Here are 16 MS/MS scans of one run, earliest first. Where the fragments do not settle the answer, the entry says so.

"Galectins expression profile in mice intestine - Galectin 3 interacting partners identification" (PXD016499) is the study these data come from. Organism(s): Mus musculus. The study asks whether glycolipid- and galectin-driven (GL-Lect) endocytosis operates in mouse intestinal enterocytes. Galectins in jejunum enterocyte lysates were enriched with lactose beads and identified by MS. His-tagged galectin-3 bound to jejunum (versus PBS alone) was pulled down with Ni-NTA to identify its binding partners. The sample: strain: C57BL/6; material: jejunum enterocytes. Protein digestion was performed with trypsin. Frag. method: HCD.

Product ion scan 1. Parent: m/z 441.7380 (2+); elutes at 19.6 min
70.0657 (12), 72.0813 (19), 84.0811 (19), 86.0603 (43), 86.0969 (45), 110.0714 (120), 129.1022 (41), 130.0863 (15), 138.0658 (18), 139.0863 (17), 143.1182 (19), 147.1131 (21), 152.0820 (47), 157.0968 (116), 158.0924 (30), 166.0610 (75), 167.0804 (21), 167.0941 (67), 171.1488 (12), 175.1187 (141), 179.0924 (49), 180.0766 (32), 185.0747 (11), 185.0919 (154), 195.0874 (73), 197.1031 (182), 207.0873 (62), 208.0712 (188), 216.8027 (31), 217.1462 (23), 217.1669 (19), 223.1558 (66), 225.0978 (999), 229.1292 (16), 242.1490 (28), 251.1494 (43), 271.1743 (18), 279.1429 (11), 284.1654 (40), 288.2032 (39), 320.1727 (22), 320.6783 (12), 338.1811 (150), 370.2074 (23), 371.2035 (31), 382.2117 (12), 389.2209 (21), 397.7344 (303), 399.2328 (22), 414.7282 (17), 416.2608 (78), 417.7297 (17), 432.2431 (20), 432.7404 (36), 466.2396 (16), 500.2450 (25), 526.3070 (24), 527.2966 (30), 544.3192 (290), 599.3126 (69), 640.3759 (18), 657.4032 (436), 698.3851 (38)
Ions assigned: b2 = 185.0919, Imm-H = 110.0714, a2 = 157.0968, b6 = 599.3126, a1 = 86.0603, y1-H2O = 129.1022, b3 = 284.1654, y6 = 698.3851, precursor-H2O²⁺ = 432.7404, y3 = 371.2035, y4 = 500.2450, b2-H2O = 167.0804, y1 = 147.1131, Imm-K-NH3 = 84.0811, Imm-V = 72.0813, y1-NH3 = 130.0863
Assignment: [Acetyl]-AAVVESHK - moderate

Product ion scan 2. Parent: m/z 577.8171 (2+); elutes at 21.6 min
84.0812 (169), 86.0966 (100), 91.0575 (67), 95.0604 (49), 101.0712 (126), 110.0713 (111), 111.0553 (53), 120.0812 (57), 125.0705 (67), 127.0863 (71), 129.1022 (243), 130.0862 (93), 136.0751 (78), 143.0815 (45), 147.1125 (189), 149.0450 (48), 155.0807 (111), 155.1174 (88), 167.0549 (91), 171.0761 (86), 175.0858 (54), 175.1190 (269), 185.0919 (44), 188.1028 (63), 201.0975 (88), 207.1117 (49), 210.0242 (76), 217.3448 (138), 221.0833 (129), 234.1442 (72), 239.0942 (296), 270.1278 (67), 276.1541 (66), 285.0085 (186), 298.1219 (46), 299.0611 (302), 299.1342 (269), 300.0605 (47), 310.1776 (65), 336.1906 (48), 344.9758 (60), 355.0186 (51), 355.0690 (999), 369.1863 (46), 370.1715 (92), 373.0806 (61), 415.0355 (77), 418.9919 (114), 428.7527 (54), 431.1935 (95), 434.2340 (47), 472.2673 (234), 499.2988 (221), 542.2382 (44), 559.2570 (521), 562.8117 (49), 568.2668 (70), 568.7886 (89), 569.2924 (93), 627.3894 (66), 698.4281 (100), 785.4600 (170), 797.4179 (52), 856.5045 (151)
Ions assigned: y1 = 175.1190, b3 = 299.1342, y4 = 499.2988, y7 = 785.4600, Imm-K-NH3 = 84.0812, y8 = 856.5045, Imm-Q = 101.0712, Imm-L/I = 86.0966, y6 = 698.4281, b4 = 370.1715, b2 = 171.0761, y5 = 627.3894, y8²⁺ = 428.7527, a2 = 143.0815
Assignment: [Delta:H(2)C(2)]-SGQASAKPNLR - moderate

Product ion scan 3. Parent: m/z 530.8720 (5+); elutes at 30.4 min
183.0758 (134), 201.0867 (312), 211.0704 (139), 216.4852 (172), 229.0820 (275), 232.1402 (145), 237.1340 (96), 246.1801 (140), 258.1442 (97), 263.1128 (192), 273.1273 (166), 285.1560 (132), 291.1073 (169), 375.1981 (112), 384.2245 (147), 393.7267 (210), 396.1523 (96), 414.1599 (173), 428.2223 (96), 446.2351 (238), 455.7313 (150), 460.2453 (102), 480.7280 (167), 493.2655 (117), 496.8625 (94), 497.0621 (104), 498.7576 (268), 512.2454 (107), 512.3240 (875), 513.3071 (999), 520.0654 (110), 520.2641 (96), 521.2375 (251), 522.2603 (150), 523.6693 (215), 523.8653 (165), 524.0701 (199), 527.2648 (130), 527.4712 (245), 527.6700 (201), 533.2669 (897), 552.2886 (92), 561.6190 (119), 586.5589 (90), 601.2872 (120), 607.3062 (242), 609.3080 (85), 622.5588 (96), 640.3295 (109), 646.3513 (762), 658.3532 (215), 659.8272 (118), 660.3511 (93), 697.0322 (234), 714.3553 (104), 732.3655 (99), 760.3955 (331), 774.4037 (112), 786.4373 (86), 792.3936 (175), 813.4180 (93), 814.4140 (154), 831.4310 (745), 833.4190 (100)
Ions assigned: b8 = 831.4310, precursor-NH3⁵⁺ = 527.4712, y16³⁺ = 607.3062, y19³⁺ = 697.0322, y5 = 658.3532, y6²⁺ = 393.7267, precursor-NH3⁵⁺ iso1 = 527.6700, y14²⁺ = 792.3936, b2-H2O = 291.1073, precursor-H2O⁵⁺ = 527.2648, y15³⁺ = 561.6190, y11²⁺ = 659.8272, y17³⁺ = 640.3295, int. PREE = 512.2454, b7-H2O = 714.3553, y15-NH3²⁺ = 833.4190, b7 = 732.3655, y2-H2O = 258.1442, b8-H2O = 813.4180, y9²⁺ = 552.2886, y6 = 786.4373, y10²⁺ = 609.3080
Assignment: [Acetyl]-EHGPVGLVHVGAHTNTTDKPREEK - very low

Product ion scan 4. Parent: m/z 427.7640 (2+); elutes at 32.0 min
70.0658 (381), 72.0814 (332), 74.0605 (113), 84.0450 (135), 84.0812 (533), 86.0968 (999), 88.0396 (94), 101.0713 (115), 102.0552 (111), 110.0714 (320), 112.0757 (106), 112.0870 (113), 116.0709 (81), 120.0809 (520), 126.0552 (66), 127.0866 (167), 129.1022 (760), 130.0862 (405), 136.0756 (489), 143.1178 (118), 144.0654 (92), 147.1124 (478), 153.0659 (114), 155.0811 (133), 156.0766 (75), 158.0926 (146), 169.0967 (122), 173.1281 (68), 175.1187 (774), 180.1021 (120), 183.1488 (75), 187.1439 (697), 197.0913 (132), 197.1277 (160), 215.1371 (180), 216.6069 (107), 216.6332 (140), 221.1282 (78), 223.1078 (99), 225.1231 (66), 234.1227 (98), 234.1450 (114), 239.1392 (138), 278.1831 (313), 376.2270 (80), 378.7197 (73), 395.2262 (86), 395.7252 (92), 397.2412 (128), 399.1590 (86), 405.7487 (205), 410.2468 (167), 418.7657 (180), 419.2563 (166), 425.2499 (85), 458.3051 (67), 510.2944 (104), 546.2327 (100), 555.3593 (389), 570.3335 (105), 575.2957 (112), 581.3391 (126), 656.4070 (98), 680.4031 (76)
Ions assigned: Imm-L/I = 86.0968, y1 = 175.1187, y5 = 555.3593, Imm-P = 70.0658, Imm-V = 72.0814, y5²⁺ = 278.1831, y1-NH3 = 158.0926, b5 = 581.3391, Imm-R-NH3 = 112.0870, Imm-T = 74.0605, b4 = 510.2944, y6 = 656.4070, b6 = 680.4031, y4 = 458.3051
Assignment: [Acetyl]-RTPIAVR - moderate

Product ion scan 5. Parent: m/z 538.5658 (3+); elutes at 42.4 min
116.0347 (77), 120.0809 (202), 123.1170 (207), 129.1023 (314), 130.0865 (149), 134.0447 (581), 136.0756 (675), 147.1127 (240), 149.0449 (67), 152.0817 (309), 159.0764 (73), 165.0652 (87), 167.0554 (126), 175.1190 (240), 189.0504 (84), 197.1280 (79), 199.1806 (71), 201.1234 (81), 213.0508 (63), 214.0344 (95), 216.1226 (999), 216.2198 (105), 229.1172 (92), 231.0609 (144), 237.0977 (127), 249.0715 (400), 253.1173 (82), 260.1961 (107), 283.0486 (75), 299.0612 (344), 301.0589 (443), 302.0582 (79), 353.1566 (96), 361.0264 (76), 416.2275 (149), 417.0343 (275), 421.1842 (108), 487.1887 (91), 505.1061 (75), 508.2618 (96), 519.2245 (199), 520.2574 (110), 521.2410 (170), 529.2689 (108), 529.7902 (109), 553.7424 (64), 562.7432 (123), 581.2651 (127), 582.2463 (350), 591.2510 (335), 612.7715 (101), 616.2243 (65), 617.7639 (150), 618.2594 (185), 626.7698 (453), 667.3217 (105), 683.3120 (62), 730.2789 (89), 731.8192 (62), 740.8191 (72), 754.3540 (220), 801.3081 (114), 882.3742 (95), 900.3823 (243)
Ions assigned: Imm-Y = 136.0756, y1 = 134.0447, b12²⁺ = 626.7698, y2 = 249.0715, b11-H2O²⁺ = 582.2463, b11²⁺ = 591.2510, a1 = 152.0817, b8 = 900.3823, b9²⁺ = 519.2245, b12-NH3²⁺ = 618.2594, b12-H2O²⁺ = 617.7639, y2-H2O = 231.0609, b2 = 237.0977, b10²⁺ = 562.7432, b7 = 801.3081, int. HSGA = 353.1566, b8-H2O = 882.3742, int. LD = 229.1172, b4 = 487.1887, b6 = 730.2789, int. LD-CO = 201.1234, y1-H2O = 116.0347, b14²⁺ = 740.8191, b14-H2O²⁺ = 731.8192, b13²⁺ = 683.3120
Assignment: [Acetyl]-HGSYENAVHSGALDD - low

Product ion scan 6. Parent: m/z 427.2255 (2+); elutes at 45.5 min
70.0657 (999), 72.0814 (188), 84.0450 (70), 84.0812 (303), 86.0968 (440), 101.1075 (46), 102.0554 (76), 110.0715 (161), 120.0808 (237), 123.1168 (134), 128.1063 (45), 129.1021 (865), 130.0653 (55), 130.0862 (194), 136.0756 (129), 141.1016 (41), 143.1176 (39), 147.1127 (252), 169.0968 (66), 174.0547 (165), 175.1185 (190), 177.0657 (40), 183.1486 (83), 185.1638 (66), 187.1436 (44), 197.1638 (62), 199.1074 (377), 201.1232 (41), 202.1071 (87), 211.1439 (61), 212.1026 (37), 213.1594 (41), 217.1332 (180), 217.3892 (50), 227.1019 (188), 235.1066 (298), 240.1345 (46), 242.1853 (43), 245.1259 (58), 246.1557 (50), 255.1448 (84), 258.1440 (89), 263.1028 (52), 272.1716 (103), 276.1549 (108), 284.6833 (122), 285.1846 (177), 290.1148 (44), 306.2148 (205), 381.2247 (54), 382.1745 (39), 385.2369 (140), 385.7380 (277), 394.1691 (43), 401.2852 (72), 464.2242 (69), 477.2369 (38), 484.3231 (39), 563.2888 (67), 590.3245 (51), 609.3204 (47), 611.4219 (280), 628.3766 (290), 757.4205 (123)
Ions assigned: Imm-P = 70.0657, y1-H2O = 129.1021, Imm-K-NH3 = 84.0812, y1 = 147.1127, Imm-F = 120.0808, y1-NH3 = 130.0862, Imm-V = 72.0814, a2 = 217.1332, Imm-Y = 136.0756, y2 = 276.1549, y2-H2O = 258.1440, Imm-E = 102.0554, Imm-E-H2O = 84.0450, b2 = 245.1259, y5 = 609.3204, Imm-K = 101.1075, int. FYA = 382.1745
Assignment: PFYAVEK - very low

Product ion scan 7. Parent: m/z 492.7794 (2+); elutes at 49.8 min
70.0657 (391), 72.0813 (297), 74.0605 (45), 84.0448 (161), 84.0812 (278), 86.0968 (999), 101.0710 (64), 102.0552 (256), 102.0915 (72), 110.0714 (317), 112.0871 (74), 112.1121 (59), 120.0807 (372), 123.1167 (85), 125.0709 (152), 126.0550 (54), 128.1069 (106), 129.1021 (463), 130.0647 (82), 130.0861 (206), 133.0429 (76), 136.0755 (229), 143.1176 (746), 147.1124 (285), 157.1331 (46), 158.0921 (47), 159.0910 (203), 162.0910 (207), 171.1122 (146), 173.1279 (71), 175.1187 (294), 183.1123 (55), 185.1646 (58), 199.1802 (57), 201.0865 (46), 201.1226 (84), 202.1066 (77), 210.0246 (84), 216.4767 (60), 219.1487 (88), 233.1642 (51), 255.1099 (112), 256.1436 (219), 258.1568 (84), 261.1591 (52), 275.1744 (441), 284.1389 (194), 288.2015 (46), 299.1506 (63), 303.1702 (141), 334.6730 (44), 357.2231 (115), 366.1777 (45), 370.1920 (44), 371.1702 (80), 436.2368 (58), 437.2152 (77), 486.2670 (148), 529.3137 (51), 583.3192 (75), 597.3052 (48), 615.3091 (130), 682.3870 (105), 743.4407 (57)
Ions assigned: Imm-L/I = 86.0968, y1-H2O = 129.1021, a2 = 275.1744, Imm-H = 110.0714, Imm-V = 72.0813, y1 = 147.1124, Imm-K-NH3 = 84.0812, Imm-E = 102.0552, Imm-Y = 136.0755, y1-NH3 = 130.0861, Imm-E-H2O = 84.0448, b2 = 303.1702, y6 = 682.3870, int. VHEA = 437.2152, y5 = 583.3192, a1 = 112.1121, int. VHE = 366.1777, b6²⁺ = 370.1920, b5²⁺ = 334.6730
Assignment: [Delta:H(2)C(2)]-LYVHEAVK - low

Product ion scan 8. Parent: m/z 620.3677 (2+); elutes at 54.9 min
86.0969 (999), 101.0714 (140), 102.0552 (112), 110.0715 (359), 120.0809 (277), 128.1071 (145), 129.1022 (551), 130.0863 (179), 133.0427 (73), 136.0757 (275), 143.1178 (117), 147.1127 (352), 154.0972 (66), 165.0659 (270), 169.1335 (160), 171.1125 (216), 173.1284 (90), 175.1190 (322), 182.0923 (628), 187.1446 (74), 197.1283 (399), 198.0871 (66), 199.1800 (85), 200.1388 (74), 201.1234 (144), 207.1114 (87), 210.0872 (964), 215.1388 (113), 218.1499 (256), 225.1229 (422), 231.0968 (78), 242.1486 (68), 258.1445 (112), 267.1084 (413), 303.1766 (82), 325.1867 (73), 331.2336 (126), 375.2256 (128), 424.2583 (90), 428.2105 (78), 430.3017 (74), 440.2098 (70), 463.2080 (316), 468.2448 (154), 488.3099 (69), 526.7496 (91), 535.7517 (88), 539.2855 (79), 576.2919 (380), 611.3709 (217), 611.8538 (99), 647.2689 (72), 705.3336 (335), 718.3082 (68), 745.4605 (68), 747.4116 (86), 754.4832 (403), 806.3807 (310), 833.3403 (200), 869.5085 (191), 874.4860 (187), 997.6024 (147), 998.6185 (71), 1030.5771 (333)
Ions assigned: Imm-L/I = 86.0969, y1-H2O = 129.1022, b2-H2O = 225.1229, y7 = 754.4832, y1 = 147.1127, y2 = 218.1499, y8 = 869.5085, y1-NH3 = 130.0863, b4-H2O = 468.2448, y9 = 997.6024, a1 = 128.1071, y2-NH3 = 201.1234, y3 = 331.2336, a2 = 215.1388, precursor-NH3²⁺ = 611.8538, int. PNIV = 424.2583, int. SKDP = 428.2105, y2-H2O = 200.1388, y4 = 430.3017, int. PNI = 325.1867
Assignment: [Acetyl]-LSKDPNIVIAK - high

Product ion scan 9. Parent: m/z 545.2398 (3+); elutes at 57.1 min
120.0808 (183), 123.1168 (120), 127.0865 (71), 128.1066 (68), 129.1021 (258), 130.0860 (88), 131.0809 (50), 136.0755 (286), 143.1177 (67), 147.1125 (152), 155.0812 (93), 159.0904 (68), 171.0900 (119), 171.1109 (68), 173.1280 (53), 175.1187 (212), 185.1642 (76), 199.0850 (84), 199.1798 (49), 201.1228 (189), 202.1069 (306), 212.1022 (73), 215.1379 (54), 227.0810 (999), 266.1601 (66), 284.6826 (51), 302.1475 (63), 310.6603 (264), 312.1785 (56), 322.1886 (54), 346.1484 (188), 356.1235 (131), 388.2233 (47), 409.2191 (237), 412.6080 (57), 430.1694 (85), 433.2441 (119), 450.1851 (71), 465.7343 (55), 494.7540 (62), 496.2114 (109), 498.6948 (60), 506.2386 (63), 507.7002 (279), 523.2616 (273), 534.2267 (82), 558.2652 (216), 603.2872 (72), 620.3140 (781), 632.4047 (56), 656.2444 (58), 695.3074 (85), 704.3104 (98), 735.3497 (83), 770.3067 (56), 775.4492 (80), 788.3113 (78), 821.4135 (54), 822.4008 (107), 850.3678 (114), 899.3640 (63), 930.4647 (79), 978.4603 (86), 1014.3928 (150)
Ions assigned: nothing assigned
Assignment: unknown

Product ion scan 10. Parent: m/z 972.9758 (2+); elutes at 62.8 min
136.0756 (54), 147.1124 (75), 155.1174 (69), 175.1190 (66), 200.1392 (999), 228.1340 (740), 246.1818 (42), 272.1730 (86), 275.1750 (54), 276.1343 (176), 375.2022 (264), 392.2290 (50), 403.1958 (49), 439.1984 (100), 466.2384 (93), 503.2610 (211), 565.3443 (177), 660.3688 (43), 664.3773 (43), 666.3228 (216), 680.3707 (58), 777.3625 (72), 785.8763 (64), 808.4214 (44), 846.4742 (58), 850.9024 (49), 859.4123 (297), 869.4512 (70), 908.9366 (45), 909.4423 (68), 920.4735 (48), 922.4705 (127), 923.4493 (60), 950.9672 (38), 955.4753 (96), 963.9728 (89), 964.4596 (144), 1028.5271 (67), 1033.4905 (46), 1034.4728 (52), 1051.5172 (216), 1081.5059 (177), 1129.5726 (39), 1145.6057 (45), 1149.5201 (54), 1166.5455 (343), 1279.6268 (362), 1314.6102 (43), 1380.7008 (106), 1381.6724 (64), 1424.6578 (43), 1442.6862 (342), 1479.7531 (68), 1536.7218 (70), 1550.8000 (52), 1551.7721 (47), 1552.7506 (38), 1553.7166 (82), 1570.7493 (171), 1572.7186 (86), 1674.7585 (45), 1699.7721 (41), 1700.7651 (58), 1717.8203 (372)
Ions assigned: a2 = 200.1392, b2 = 228.1340, y13 = 1717.8203, y10 = 1279.6268, y9 = 1166.5455, y11 = 1442.6862, y13²⁺ = 859.4123, b3 = 375.2022, y8 = 1051.5172, b5 = 666.3228, b4 = 503.2610, y4 = 565.3443, int. FQ = 276.1343, y12 = 1570.7493, precursor-NH3²⁺ = 964.4596, y7 = 922.4705, int. FQY = 439.1984, precursor-H2O²⁺ = 963.9728, y12-NH3 = 1553.7166, y1 = 147.1124, y12-NH3²⁺ = 777.3625, b12 = 1536.7218, y14²⁺ iso1 = 909.4423, y12²⁺ = 785.8763, b13 iso1 = 1700.7651, y5 = 680.3707, Imm-Y = 136.0756, y9-NH3 = 1149.5201, y13-NH3²⁺ = 850.9024, y14²⁺ = 908.9366, y6 = 808.4214, y2 = 246.1818, b13 = 1699.7721, y12-H2O = 1552.7506
Assignment: [Carbamidomethyl]-AVFQYIDENQDRYVK - high

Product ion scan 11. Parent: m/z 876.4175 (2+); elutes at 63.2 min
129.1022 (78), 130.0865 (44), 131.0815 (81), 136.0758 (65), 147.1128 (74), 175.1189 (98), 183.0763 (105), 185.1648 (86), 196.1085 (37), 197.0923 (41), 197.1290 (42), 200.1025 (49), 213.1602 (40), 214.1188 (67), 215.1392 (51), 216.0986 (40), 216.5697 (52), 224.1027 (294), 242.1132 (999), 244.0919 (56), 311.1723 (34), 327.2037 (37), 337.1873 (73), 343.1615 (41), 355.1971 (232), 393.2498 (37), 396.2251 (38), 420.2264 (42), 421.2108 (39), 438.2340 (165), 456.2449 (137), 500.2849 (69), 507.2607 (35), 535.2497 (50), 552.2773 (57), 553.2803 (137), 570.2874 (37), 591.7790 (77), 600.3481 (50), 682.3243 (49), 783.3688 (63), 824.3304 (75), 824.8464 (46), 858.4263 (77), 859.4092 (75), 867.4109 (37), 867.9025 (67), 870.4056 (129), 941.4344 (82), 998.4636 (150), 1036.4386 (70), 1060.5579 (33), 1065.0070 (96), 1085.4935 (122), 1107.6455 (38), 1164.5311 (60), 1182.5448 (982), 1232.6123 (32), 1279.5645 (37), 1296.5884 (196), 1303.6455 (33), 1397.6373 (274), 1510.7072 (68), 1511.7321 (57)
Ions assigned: b2 = 242.1132, y11 = 1182.5448, b2-H2O = 224.1027, y13 = 1397.6373, b3 = 355.1971, y12 = 1296.5884, b4-H2O = 438.2340, y9 = 998.4636, b4 = 456.2449, y4 = 553.2803, y7 = 870.4056, y10 = 1085.4935, y8 = 941.4344, y1-H2O = 129.1022, y11²⁺ = 591.7790, y1 = 147.1128, b3-H2O = 337.1873, y14 = 1510.7072, precursor-NH3²⁺ = 867.9025, a2 = 214.1188, y6 = 783.3688, y11-H2O = 1164.5311, b5-H2O = 552.2773, int. IT = 215.1392, y5 = 682.3243, y1-NH3 = 130.0865, int. IT-H2O = 197.1290, int. TN = 216.0986, b5 = 570.2874, y12-NH3 = 1279.5645, a3 = 327.2037, y3 = 393.2498, precursor-H2O²⁺ = 867.4109
Assignment: [Acetyl]-AQITNPSGASTEC[Carbamidomethyl]FVK - moderate

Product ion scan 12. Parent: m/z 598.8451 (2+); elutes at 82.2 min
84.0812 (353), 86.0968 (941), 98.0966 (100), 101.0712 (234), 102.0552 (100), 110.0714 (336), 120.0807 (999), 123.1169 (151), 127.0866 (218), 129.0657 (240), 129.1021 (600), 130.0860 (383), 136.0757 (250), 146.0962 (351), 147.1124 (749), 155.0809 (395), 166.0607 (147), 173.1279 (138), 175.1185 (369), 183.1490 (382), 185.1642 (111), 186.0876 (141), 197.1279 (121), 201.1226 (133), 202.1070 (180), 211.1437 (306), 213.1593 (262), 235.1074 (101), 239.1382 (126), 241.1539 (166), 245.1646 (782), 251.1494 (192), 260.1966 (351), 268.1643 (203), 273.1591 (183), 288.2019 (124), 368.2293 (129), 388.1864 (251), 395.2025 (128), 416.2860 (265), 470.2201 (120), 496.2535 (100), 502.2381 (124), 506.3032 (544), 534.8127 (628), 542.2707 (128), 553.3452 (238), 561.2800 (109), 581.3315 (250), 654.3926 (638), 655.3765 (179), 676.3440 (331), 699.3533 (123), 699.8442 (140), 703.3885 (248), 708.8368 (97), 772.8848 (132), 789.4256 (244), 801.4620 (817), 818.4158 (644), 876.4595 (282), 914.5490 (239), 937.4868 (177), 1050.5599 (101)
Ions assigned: Imm-F = 120.0807, Imm-L/I = 86.0968, y7 = 801.4620, y1 = 147.1124, y6 = 654.3926, y10²⁺ = 534.8127, y1-H2O = 129.1021, y9²⁺ = 506.3032, int. GP = 155.0809, y1-NH3 = 130.0860, int. PL-CO = 183.1490, Imm-K-NH3 = 84.0812, y2 = 260.1966, Imm-H = 110.0714, int. PL = 211.1437, y4 = 416.2860, int. VI = 213.1593, b2 = 129.0657, y8 = 914.5490, y5 = 553.3452, a2 = 101.0712, int. GP-CO = 127.0866, int. GPL = 268.1643, b10 = 937.4868, b3 = 186.0876, int. THGV = 395.2025, int. VI-CO = 185.1642
Assignment: GAGPLFTHGVIK - very high

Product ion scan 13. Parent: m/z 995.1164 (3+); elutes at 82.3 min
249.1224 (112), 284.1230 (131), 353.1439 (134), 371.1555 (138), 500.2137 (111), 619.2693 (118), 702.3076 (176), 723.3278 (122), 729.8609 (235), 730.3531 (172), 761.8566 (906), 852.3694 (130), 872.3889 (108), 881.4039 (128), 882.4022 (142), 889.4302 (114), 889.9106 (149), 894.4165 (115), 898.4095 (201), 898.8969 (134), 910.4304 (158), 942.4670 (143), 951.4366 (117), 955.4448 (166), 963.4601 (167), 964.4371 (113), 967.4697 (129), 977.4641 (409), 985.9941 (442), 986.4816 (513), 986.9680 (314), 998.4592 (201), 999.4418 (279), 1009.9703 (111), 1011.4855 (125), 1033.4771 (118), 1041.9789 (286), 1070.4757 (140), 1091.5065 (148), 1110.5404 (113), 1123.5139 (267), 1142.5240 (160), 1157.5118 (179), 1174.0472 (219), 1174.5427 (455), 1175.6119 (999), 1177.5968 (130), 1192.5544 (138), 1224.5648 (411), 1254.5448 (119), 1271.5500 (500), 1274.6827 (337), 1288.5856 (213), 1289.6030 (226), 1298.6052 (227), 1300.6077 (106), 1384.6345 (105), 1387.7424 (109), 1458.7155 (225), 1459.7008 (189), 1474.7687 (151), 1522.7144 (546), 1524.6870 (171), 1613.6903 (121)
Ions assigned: y12²⁺ = 761.8566, y12 = 1522.7144, y10-NH3 = 1271.5500, y9 = 1174.5427, y21²⁺ = 1224.5648, y18²⁺ = 1041.9789, y19²⁺ = 1123.5139, y12-CH4SO²⁺ = 729.8609, y22-NH3²⁺ = 1289.6030, y12-CH4SO = 1458.7155, y20²⁺ = 1174.0472, y10 = 1288.5856, y15²⁺ = 898.4095, y17²⁺ = 998.4592, y9-NH3 = 1157.5118, y7 = 910.4304, y15-NH3²⁺ = 889.9106, y19-CH4SO²⁺ = 1091.5065, y21-CH4SO²⁺ = 1192.5544, b4-H2O = 371.1555, b3-H2O = 284.1230, y8 = 1011.4855, y18-NH3²⁺ = 1033.4771, b6-H2O = 619.2693
Assignment: EATSFTTYSSLSADPHNYTM[Oxidation]QEFALR - high

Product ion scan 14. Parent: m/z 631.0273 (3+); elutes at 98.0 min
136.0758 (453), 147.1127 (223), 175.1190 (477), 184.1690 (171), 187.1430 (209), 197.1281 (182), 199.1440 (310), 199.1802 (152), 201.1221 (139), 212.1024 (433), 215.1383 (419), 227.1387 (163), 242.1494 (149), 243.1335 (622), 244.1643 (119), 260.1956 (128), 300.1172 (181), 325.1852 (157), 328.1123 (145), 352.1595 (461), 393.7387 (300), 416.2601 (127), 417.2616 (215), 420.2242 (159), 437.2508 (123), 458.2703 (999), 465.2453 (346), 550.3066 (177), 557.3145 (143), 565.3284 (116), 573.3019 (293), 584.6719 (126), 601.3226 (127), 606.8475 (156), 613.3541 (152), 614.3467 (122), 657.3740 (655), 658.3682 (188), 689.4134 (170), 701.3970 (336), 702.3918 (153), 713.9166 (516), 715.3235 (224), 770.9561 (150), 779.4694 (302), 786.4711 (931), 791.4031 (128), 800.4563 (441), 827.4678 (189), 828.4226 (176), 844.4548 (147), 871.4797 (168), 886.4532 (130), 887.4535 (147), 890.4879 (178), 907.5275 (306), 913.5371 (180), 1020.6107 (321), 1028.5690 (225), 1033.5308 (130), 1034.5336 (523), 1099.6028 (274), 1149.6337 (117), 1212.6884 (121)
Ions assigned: y4 = 458.2703, y12²⁺ = 657.3740, y13²⁺ = 713.9166, y1 = 175.1190, b4 = 352.1595, y7 = 800.4563, b5 = 465.2453, y6 = 701.3970, y5 = 573.3019, y10 = 1099.6028, y9 = 1028.5690, y15²⁺ = 827.4678, y8 = 913.5371, y10²⁺ = 550.3066, int. PNI = 325.1852, y11²⁺ = 606.8475, a5 = 437.2508, y11 = 1212.6884
Assignment: [Delta:H(2)C(2)]-GGPNIITLADIVKDPVSR - high

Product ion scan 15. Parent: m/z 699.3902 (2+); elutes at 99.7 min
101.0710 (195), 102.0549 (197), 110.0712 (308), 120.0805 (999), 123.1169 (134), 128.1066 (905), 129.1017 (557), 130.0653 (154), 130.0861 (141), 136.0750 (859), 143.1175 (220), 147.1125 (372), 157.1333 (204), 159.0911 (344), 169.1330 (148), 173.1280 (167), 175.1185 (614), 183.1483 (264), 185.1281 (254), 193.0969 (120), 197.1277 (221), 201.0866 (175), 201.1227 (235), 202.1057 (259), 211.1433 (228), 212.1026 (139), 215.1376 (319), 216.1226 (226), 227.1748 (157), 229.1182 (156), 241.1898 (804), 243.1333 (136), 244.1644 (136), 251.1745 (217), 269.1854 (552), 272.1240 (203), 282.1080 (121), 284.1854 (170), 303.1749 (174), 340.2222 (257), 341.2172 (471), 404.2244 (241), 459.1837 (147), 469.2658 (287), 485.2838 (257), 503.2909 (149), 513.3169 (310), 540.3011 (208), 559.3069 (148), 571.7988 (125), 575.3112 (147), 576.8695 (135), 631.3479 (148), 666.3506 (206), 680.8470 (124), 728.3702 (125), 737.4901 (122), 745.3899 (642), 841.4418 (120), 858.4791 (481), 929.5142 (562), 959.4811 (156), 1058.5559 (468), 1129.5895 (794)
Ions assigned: a1 = 128.1066, a2 = 241.1898, y10 = 1129.5895, y6 = 745.3899, y1 = 175.1185, y8 = 929.5142, b2 = 269.1854, y7 = 858.4791, y9 = 1058.5559, b4 = 469.2658, b3 = 340.2222, y4-H2O = 485.2838, int. LA = 185.1281, y3 = 404.2244, int. VT = 201.1227, b2-H2O = 251.1745, b5 = 540.3011, int. LA-CO = 157.1333, int. AEA = 272.1240, Imm-E = 102.0549, Imm-Q = 101.0710, int. AE = 201.0866, y2 = 303.1749, int. VT-CO = 173.1280, y4 = 503.2909, y5 = 631.3479, y6-NH3 = 728.3702, y7-NH3 = 841.4418
Assignment: [Acetyl]-LLAEALNQVTQR - moderate

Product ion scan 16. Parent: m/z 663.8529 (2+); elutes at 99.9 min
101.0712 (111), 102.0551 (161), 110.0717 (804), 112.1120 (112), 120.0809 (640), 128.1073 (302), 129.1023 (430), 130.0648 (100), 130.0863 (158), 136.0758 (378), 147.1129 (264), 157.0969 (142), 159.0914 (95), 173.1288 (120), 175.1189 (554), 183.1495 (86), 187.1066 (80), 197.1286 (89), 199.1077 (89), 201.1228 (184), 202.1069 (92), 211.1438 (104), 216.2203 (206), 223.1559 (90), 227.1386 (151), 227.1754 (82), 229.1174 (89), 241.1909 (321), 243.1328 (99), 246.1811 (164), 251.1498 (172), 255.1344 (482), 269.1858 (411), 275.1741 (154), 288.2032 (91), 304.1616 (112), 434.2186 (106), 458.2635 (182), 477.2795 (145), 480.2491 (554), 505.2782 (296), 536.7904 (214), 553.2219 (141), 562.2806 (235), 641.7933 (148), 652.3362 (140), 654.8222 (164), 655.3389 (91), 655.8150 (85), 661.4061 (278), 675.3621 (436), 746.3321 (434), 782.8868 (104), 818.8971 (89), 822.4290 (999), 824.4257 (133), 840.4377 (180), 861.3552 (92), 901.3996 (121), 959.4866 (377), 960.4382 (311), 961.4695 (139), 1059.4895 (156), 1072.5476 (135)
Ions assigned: y6 = 822.4290, Imm-H = 110.0717, Imm-F = 120.0809, y7²⁺ = 480.2491, y1 = 175.1189, b2 = 255.1344, y5 = 675.3621, y7 = 959.4866, b4 = 505.2782, y4 = 562.2806, y8²⁺ = 536.7904, int. DL-CO = 201.1228, int. LH = 251.1498, a2 = 227.1386, a4 = 477.2795, a1 = 112.1120, Imm-Q = 101.0712, y3 = 434.2186, precursor-NH3²⁺ = 655.3389, int. LH-CO = 223.1559, int. DL = 229.1174
Assignment: [Delta:H(2)C(2)]-IDLHFLQQMR - high